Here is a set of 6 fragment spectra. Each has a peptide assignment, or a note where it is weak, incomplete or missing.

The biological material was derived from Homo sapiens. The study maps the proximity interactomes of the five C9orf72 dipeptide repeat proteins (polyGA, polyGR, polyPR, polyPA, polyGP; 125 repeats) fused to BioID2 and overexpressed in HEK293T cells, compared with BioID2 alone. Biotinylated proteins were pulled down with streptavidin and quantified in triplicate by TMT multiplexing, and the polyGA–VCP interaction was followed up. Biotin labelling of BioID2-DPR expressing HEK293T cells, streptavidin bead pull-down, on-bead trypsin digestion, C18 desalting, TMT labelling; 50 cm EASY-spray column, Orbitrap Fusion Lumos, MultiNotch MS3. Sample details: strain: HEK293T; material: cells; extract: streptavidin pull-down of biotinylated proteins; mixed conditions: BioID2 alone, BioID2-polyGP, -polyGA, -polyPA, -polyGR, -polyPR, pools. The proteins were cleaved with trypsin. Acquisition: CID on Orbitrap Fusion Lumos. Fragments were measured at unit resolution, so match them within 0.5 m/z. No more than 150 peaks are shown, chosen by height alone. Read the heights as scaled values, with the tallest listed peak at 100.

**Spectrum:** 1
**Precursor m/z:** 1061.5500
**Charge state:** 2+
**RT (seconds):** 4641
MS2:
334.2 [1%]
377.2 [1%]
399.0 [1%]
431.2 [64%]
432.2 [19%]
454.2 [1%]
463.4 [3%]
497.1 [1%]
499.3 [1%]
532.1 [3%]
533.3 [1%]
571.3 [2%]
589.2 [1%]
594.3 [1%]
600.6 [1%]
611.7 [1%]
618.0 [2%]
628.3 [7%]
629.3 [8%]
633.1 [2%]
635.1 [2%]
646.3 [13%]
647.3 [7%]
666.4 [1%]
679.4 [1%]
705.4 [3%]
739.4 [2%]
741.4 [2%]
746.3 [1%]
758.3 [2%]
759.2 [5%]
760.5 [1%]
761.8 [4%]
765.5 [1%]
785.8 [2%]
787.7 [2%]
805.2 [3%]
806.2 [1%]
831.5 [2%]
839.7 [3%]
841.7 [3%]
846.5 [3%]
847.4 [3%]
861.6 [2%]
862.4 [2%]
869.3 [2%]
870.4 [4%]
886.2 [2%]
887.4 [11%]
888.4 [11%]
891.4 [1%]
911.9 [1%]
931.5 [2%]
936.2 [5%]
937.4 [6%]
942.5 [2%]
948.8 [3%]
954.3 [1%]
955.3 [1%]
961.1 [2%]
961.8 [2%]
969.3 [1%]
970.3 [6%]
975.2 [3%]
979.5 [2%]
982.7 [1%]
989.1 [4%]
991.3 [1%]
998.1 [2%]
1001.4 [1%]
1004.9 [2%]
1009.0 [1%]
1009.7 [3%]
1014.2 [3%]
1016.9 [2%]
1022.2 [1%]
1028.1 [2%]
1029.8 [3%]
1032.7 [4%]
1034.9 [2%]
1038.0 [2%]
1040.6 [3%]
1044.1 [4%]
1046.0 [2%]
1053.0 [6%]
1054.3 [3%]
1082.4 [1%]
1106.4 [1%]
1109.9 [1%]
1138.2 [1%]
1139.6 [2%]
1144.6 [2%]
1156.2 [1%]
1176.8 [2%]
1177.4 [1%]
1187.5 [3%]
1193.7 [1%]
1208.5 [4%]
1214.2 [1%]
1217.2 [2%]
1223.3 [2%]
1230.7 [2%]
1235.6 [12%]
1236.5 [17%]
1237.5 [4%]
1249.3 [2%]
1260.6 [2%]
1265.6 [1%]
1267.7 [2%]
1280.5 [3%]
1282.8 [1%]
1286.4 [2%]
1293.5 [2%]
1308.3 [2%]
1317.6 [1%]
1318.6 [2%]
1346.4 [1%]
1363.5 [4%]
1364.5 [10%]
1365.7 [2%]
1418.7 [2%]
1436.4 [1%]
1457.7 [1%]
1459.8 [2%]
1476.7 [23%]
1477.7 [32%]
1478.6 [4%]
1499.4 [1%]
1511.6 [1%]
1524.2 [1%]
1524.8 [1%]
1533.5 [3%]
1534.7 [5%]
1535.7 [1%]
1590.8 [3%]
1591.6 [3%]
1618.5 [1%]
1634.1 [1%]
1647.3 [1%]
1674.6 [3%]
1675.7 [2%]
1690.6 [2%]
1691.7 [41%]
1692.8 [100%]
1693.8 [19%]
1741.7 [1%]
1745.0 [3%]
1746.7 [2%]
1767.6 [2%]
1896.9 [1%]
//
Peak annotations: 431.2 is y4, 432.2 is y4 iso1, 532.1 is y5, 571.3 is y6-H2O, 628.3 is y7-H2O, 646.3 is y7, 647.3 is y7 iso1, 741.4 is y8-H2O, 759.2 is y8, 805.2 is b6, 806.2 is b6 iso1, 869.3 is y10-H2O, 887.4 is y10, 936.2 is b7, 1235.6 is b10, 1363.5 is b12, 1476.7 is b13, 1590.8 is b15, 1591.6 is b15 iso1, 1674.6 is b16-NH3, 1675.7 is b16-NH3 iso1, 1691.7 is b16
Top hit: (tmt)-FGQAATMEGIGAIGGTPPAF, probability 0.99
Bond coverage: 7 of 19 | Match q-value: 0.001 | From protein: Non-POU domain-containing octamer-binding protein (NONO, Q15233) | Residues the ladder does not order: F1-T6, E8-I10, G11-A12, P17-F20

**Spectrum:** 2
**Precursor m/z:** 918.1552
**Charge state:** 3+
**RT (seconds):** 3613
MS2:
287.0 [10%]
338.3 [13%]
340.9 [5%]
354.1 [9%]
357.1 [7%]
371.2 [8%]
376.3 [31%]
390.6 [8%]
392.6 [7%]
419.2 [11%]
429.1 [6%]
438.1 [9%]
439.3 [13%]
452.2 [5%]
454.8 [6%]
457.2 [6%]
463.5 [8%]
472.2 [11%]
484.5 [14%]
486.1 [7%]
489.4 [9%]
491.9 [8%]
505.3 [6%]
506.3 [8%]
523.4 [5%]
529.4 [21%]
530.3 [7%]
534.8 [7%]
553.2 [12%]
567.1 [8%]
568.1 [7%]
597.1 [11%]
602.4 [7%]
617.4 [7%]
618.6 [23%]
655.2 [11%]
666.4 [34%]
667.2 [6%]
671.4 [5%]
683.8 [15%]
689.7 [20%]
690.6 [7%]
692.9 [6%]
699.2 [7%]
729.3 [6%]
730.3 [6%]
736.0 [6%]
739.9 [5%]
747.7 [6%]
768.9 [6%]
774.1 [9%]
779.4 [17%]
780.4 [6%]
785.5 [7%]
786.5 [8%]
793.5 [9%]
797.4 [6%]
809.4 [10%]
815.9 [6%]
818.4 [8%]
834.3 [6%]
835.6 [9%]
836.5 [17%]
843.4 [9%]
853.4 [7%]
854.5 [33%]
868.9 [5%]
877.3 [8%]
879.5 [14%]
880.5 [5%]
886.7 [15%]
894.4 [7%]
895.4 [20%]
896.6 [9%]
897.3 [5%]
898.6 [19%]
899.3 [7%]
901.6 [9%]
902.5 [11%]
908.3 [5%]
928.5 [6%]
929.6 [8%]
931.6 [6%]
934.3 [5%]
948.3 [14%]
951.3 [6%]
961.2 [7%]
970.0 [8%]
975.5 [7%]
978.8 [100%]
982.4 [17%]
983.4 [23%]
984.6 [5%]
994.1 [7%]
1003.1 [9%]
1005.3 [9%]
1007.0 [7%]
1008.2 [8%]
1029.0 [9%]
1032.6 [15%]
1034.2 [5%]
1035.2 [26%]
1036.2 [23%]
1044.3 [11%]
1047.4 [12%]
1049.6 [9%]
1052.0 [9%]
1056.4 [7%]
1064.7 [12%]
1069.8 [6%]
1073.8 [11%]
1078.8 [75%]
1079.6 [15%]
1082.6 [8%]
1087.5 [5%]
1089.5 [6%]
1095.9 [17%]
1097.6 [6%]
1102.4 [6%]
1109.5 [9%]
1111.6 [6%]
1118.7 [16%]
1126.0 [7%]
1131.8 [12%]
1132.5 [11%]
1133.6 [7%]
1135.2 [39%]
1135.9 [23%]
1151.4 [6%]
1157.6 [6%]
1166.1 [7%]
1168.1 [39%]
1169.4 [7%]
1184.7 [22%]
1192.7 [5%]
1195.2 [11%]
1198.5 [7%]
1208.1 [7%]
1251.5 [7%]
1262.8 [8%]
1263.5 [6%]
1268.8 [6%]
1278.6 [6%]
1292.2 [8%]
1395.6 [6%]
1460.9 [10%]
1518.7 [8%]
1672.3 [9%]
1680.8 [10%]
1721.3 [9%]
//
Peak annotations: 376.3 is y1, 484.5 is b5, 618.6 is y3, 666.4 is b7-H2O, 667.2 is b7-H2O iso1, 689.7 is y4 or b14-H2O^2, 779.4 is y12^2, 818.4 is y5, 843.4 is b17^2, 931.6 is y6, 978.8 is y16^2, 1032.6 is b20^2, 1035.2 is y17^2, 1064.7 is b11-H2O, 1078.8 is y18^2, 1082.6 is b11, 1132.5 is b22^2, 1135.2 is y19^2, 1184.7 is y20^2
Top hit: IGDVVLSIDGINAQGMTHLEAQNK(tmt), probability 0.99
Bond coverage: 14 of 23 | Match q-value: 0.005 | From protein: PDZ and LIM domain protein 5 (PDLIM5, Q96HC4) | Residues the ladder does not order: I1-V4, D9-I11, A13-T17

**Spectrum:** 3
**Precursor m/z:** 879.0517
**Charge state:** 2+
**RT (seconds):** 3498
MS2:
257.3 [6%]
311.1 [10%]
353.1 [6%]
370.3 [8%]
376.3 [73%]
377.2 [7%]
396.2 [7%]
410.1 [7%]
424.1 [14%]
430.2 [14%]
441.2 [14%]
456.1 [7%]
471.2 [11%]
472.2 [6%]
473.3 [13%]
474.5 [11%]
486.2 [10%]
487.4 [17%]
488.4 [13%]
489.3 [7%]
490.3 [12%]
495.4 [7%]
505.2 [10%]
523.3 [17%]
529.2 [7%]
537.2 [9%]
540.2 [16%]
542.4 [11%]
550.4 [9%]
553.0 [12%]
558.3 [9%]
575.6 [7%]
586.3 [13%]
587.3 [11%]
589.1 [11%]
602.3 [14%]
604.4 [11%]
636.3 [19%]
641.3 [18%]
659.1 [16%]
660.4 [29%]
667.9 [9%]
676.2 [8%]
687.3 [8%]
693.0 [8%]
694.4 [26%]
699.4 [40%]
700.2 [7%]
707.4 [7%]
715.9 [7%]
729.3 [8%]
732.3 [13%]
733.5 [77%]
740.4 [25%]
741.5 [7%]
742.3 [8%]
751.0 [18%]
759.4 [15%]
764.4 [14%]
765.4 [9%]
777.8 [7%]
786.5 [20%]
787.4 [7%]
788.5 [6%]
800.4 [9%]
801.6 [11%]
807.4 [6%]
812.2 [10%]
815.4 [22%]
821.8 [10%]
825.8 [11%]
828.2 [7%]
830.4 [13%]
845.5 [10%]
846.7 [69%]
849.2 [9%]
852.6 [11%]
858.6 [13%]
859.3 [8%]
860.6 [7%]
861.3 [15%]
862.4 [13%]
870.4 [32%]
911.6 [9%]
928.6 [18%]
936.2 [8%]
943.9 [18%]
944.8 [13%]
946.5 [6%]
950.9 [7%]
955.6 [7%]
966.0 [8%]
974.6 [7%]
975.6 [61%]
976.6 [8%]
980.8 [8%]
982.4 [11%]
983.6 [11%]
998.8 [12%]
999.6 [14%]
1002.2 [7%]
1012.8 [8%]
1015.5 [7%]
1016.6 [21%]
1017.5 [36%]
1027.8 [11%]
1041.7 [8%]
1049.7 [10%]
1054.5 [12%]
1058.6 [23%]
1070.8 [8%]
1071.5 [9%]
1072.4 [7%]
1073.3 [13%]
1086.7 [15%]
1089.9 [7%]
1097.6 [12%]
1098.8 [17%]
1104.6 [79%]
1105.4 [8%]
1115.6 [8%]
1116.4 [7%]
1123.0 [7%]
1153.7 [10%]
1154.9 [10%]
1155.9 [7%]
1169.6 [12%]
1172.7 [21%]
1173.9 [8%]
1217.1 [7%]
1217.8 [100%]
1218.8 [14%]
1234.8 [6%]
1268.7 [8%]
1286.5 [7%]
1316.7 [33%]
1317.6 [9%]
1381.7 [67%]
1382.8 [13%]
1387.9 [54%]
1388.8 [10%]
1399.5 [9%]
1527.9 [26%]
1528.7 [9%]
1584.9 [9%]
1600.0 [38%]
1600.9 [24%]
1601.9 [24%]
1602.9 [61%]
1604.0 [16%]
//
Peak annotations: 257.3 is b3, 353.1 is b4-NH3, 370.3 is b4, 376.3 is y1, 377.2 is y1 iso1, 424.1 is b5-NH3, 441.2 is b5, 523.3 is b6-NH3, 540.2 is b6, 636.3 is b7-NH3, 659.1 is y7^2, 694.4 is y8^2, 733.5 is y2, 751.0 is y9^2, 764.4 is b8-H2O, 786.5 is y10^2, 846.7 is y3, 870.4 is prec-H2O^2, 911.6 is b9, 975.6 is y4, 976.6 is y4 iso1, 1086.7 is y5-H2O, 1104.6 is y5, 1105.4 is y5 iso1, 1217.8 is y6, 1218.8 is y6 iso1, 1316.7 is y7, 1317.6 is y7 iso1, 1381.7 is b11, 1382.8 is b11 iso1, 1387.9 is y8, 1388.8 is y8 iso1
Top hit: NAAIAVLEELK(tmt)K(tmt), probability 0.99
Bond coverage: 10 of 11 | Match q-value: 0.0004 | From protein: Double-stranded RNA-binding protein Staufen homolog 1 (STAU1, O95793) | Residues the ladder does not order: N1-A2

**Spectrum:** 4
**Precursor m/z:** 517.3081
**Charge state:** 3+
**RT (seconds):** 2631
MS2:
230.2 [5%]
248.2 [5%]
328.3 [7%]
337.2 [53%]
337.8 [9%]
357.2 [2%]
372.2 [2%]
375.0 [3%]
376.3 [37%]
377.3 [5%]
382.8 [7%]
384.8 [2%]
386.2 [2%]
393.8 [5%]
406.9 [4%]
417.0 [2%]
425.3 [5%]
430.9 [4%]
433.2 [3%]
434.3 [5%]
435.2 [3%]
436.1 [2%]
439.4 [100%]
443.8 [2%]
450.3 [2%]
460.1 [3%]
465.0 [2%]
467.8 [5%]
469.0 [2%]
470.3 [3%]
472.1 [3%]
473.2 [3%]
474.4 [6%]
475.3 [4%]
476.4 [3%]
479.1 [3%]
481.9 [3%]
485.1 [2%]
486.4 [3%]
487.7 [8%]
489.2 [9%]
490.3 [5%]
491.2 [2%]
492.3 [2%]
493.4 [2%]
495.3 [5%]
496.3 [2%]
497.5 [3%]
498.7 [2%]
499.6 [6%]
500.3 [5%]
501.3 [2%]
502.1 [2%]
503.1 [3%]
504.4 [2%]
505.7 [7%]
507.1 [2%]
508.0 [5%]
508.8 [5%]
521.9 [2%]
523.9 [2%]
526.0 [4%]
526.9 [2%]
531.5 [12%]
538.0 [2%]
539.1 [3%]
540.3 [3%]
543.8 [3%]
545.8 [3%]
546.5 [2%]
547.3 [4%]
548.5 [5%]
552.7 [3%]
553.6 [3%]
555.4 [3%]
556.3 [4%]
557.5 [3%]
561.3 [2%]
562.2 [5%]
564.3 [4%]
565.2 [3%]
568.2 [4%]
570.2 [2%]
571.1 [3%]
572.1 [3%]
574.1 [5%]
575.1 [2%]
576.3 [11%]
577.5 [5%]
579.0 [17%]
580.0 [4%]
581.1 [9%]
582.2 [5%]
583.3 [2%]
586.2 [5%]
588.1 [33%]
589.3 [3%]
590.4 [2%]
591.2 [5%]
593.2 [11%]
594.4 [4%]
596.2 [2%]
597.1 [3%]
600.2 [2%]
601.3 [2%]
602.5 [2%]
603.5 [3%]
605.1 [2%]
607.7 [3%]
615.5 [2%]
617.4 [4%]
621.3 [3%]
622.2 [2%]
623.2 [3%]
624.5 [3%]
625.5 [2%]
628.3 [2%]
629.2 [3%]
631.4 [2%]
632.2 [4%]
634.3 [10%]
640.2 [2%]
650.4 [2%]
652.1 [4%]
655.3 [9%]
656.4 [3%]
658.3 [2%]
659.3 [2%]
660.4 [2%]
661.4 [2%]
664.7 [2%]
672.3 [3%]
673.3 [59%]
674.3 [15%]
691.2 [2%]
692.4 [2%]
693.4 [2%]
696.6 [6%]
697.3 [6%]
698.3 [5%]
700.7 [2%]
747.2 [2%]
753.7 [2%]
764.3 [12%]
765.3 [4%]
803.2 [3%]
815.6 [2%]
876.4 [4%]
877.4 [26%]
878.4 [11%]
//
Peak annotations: 337.2 is y4^2, 376.3 is y1, 377.3 is y1 iso1, 439.4 is b8^2, 487.7 is b9^2, 489.2 is y2, 531.5 is b10^2, 576.3 is y3, 577.5 is y3 iso1, 588.1 is b11^2, 655.3 is y4-H2O, 673.3 is y4, 674.3 is y4 iso1, 764.3 is b7, 765.3 is b7 iso1, 877.4 is b8, 878.4 is b8 iso1
Top hit: RMPPPANLPSLK(tmt), probability 0.99
Bond coverage: 5 of 11 | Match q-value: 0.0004 | Residues the ladder does not order: R1-N7

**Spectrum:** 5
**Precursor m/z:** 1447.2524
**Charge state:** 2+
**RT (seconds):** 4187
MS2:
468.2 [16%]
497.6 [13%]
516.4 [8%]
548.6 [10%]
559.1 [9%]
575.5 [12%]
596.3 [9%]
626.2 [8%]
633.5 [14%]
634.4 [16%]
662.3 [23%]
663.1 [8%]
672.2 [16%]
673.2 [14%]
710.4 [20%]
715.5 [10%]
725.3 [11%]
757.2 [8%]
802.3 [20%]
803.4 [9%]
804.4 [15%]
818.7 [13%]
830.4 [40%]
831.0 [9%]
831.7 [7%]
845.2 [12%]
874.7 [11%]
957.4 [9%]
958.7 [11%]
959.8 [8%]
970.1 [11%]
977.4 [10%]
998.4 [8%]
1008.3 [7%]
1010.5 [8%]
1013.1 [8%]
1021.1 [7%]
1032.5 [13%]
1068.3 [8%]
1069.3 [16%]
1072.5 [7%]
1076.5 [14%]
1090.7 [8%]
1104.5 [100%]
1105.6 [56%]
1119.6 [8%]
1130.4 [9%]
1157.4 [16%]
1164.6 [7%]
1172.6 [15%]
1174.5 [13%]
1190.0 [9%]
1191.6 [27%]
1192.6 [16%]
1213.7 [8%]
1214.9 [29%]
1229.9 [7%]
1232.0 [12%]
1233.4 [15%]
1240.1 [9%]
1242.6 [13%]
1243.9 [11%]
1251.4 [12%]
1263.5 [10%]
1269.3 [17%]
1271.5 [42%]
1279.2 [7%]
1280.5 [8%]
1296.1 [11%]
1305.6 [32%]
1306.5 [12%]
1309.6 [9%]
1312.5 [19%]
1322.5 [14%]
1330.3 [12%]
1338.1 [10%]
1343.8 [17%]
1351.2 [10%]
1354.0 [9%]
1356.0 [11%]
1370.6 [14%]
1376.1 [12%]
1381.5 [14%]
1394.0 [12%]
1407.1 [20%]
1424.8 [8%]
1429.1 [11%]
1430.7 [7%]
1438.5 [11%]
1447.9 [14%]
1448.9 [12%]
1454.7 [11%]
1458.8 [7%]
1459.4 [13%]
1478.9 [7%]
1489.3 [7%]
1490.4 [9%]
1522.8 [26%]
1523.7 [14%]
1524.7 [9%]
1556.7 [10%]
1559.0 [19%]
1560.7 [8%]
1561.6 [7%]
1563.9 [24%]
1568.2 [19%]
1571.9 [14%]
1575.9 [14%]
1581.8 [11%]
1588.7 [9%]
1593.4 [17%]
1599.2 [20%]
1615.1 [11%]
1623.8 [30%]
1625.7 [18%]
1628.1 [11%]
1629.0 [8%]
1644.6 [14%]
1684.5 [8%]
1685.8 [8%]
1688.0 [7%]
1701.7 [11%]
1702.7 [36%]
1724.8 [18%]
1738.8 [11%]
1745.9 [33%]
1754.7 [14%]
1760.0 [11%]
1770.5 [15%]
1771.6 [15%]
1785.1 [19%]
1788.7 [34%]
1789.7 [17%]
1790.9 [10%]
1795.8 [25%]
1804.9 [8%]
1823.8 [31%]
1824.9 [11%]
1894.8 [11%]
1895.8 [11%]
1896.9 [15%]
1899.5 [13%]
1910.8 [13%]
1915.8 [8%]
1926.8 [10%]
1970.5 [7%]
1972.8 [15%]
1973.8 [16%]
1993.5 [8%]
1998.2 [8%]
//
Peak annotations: 662.3 is b5, 672.2 is y6, 802.3 is a7, 830.4 is b7, 998.4 is b9, 1104.5 is y10, 1105.6 is y10 iso1, 1191.6 is y11, 1192.6 is y11 iso1, 1370.6 is b13, 1522.8 is y14, 1523.7 is y14 iso1, 1588.7 is b15, 1623.8 is y15, 1701.7 is b16, 1788.7 is b17, 1789.7 is b17 iso1, 1823.8 is y17, 1824.9 is y17 iso1, 1894.8 is y18, 1895.8 is y18 iso1, 1972.8 is b19, 1973.8 is b19 iso1
Top hit: (tmt)-GNSSSPAPAASITSMLSPSFTPTSVIR with an M+1 precursor, probability 0.90
Bond coverage: 11 of 26 | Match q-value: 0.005 | From protein: Eukaryotic translation initiation factor 4E transporter (EIF4ENIF1, Q9NRA8) | Residues the ladder does not order: G1-S5, P6-A7, P8-A9, S11-I12, S14-M15, P18-S19, F20-T21, P22-R27

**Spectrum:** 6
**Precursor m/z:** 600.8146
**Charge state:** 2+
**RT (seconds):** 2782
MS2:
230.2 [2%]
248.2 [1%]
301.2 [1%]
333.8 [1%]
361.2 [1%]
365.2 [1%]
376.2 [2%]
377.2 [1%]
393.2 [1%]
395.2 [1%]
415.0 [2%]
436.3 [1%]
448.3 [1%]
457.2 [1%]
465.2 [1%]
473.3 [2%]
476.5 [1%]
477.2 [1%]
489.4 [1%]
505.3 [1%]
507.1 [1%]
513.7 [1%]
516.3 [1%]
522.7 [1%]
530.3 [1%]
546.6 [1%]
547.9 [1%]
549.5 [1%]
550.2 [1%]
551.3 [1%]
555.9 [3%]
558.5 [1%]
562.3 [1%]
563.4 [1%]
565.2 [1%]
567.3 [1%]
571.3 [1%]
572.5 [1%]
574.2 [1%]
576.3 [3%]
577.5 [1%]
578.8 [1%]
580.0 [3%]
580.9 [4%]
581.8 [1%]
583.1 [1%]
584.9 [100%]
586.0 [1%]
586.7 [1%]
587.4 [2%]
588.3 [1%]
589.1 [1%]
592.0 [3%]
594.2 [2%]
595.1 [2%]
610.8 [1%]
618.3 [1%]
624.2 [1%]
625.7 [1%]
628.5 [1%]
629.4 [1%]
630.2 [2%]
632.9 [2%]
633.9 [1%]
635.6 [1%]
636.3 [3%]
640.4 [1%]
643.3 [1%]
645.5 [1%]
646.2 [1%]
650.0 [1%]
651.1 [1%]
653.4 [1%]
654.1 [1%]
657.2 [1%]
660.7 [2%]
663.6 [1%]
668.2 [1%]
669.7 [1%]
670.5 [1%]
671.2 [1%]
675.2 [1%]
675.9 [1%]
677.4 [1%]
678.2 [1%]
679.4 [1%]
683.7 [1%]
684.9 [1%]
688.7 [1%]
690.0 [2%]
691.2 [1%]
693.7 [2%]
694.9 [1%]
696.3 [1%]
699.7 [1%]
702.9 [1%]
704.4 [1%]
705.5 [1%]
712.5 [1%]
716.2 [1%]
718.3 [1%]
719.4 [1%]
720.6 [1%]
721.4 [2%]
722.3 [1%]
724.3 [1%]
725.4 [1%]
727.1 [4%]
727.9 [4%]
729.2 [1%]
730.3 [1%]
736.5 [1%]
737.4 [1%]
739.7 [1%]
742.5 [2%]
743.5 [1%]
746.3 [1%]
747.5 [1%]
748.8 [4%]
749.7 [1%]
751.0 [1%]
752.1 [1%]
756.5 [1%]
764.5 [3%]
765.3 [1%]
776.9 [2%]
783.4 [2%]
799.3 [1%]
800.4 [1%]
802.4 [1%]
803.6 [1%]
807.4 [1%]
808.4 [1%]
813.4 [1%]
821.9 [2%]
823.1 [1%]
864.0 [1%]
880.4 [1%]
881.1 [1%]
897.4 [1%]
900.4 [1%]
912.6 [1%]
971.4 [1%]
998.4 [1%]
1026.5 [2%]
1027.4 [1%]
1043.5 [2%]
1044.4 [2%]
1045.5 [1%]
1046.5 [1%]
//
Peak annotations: 592.0 is prec-H2O^2, 636.3 is b4, 1026.5 is b7, 1027.4 is b7 iso1
Top hit: (tmt)-ATSFFNER, probability 0.80; something unlisted, probability 0.20